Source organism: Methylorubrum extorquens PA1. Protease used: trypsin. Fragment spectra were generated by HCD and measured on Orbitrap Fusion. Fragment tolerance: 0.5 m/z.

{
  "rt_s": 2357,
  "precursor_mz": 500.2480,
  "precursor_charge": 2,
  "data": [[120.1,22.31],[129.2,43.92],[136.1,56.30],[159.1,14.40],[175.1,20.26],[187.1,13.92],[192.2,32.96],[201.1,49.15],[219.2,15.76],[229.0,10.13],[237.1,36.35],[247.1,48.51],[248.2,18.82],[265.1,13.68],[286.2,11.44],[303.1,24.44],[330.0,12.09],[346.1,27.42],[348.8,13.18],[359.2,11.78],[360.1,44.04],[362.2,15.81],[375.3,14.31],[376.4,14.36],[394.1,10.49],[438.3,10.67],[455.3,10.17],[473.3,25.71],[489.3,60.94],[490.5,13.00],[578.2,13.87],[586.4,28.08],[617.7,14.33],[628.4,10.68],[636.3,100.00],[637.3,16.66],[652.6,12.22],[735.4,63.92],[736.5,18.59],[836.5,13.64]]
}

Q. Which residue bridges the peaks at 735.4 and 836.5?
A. Delta = 101.1; match: threonine (T) (residue mass 101.0).

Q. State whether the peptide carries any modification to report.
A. No modifications to list.

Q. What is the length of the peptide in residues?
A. 9 residues.

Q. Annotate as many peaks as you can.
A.
120.1  imm. F
175.1  y(1)
237.1  a(2)
247.1  b(2)-H2O
265.1  b(2)
286.2  y(3)-NH3
303.1  y(3)
489.3  y(5)
636.3  y(6)
637.3  y(6) isotope
735.4  y(7)
736.5  y(7) isotope
836.5  y(8)

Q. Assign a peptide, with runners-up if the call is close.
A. YTVFGEGAR (confidence 99%)

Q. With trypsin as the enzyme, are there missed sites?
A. No site was missed.

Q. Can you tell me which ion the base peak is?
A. The ion observed at m/z 636.3 is y(6). It represents the last 6 residues (FGEGAR), charge 1+.

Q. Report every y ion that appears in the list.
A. y1, y3, y5, y6, y7 and y8.

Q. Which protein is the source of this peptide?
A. Electron transfer flavoprotein-ubiquinone oxidoreductase (KEC54_23795, A0AAX3WCS3), residues 185 to 193 (not unique: other genes encoding it, 2).